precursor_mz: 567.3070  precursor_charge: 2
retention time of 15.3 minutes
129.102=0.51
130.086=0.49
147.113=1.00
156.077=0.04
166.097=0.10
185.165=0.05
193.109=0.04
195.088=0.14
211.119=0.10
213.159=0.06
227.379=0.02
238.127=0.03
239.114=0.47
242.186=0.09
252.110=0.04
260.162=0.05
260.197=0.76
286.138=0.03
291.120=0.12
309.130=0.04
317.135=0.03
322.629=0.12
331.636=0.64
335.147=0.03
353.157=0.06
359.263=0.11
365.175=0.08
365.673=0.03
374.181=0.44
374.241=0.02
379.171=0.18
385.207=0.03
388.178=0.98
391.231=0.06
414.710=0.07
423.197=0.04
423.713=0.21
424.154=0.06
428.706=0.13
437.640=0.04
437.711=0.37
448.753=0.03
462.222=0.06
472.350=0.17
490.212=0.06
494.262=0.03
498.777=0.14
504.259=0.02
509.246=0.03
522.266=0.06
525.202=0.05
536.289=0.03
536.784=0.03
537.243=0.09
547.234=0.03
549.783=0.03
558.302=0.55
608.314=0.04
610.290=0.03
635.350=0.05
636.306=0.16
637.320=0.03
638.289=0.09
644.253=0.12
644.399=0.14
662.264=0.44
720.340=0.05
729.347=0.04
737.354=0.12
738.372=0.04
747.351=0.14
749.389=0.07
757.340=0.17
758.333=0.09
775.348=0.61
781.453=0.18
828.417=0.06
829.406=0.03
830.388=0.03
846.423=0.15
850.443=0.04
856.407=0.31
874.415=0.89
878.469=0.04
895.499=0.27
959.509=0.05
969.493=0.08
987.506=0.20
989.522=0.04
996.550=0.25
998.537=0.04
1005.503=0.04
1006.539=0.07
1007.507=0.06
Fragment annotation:
y1 147.11
y2 260.20
y3 359.26
y4 472.35
y6 644.40
y7 781.45
y7^2+ 391.23
y8 895.50
y9 996.55
y9^2+ 498.78
b2 239.11
b3 353.16
b4 490.21
b5 547.23
b6 662.26
b6^2+ 331.64
b7 775.35
b7^2+ 388.18
b8 874.42
b8^2+ 437.71
b9 987.51
y1-H2O 129.10
y1-NH3 130.09
y2-H2O 242.19
y8-NH3 878.47
b3-H2O 335.15
b6-H2O 644.25
b6-H2O^2+ 322.63
b7-H2O 757.34
b7-H2O^2+ 379.17
b8-H2O 856.41
b8-H2O^2+ 428.71
b9-H2O 969.49
a2 211.12
a4 462.22
a7 747.35
a8 846.42
a9 959.51
precursor-H2O^2+ 558.30
internal IV-CO 185.17
internal HG 195.09
internal IV 213.16
internal NH 252.11
internal GDI 286.14
internal NHG 309.13
internal GDIV 385.21
internal HGDI 423.20
Rank 1: HTNHGDIVIK
Match probability: 99%
Other possibilities: nothing close
Modified residues: none
Formula: C49H80N16O15
Theoretical neutral mass: 1132.5989 Da
Error: +0.5 ppm
Bonds covered: 9 of 9
Observed mass: 1132.599 Da

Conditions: The study's record names Escherichia coli and Saccharomyces cerevisiae. Recorded for this sample: material: recombinant Trx-Pol32 RBM (aa 248-264) fusion protein expressed in E. coli; treatment: in vitro kinase reaction with TAP-tagged Cka2. Peptides were generated by digestion with trypsin. MS2 spectra: HCD, acquired on Orbitrap Exploris 480.